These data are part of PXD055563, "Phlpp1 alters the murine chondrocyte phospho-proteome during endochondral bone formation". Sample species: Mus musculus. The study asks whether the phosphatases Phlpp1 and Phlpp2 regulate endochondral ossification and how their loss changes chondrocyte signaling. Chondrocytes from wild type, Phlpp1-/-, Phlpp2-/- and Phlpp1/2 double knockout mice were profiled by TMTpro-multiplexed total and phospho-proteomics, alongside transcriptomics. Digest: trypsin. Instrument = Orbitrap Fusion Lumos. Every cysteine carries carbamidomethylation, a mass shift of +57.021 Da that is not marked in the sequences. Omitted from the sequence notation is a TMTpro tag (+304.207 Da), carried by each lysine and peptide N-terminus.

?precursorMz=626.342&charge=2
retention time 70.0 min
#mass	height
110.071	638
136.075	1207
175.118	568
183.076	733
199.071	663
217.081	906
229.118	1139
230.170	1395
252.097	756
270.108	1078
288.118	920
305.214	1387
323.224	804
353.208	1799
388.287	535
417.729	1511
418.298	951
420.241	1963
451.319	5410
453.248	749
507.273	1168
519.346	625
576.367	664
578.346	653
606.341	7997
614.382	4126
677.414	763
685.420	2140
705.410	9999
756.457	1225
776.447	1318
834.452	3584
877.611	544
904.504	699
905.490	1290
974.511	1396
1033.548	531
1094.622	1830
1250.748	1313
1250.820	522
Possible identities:
  LTGEAQELS, probability 90%
Elemental formula: C47[13C]7H91N11[15N]2O20
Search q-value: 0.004
Protein: Interferon gamma receptor 1 (Ifngr1, P15261)
Precursor neutral mass: 1250.669 Da
Residues the ladder does not order: L8-S9
Annotated peaks: int TGE-18 (270.108), int TGE (288.118), whole tag (305.214), b1 (418.298), b2 (519.346), b3 (576.367), a4 (677.414), b4 (705.410), b5 (776.447), b6 (904.504), b7 (1033.548)